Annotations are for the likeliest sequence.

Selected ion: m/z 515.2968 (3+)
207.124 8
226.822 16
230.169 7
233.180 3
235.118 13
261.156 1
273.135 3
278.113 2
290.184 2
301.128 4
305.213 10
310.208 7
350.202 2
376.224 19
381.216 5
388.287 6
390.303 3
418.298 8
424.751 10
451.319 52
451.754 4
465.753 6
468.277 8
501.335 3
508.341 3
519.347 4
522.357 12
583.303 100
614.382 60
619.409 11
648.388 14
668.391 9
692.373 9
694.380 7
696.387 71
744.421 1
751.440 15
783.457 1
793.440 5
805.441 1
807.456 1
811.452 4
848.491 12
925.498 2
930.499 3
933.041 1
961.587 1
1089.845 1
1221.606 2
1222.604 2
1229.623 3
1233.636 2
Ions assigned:
internal-PH-CO	207.124
internal-PH	235.118
internal-HY-CO	273.135
internal-HY	301.128
intact tag	305.213
y3^2	376.224
y4^2	424.751
y1	451.319
b5^2	465.753
b1	468.277
b2	583.303
y2	614.382
a3	668.391
b3	696.387
y3	751.440
b4	793.440
y4	848.491
b5	930.499
Peptide call: [TMTpro]-YDLPHYK[TMTpro], confident
Mods: a TMTpro tag on the N-terminus and a TMTpro tag on K7
Elemental formula: C61[13C]14H112N12[15N]4O18
Calculated monoisotopic mass: 1542.8692 Da
Mass error: -0.4 ppm
Matched intensity: 73%
Cleavages seen: 6 of 6
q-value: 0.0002
Organism: Bdellovibrio bacteriovorus
Measured neutral mass: 1542.869 Da
Order not shown by the fragments: none

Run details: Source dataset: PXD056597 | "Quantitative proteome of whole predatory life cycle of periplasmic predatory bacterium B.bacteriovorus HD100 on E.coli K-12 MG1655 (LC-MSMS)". Organism: Bdellovibrio bacteriovorus HD100. Sample conditions: strain: HD100 and K-12 MG1655; material: cell pellet; genotype: wild type; medium: Ca/HEPES buffer. Enzyme used for proteolysis: trypsin. Instrument used: Orbitrap Fusion Lumos.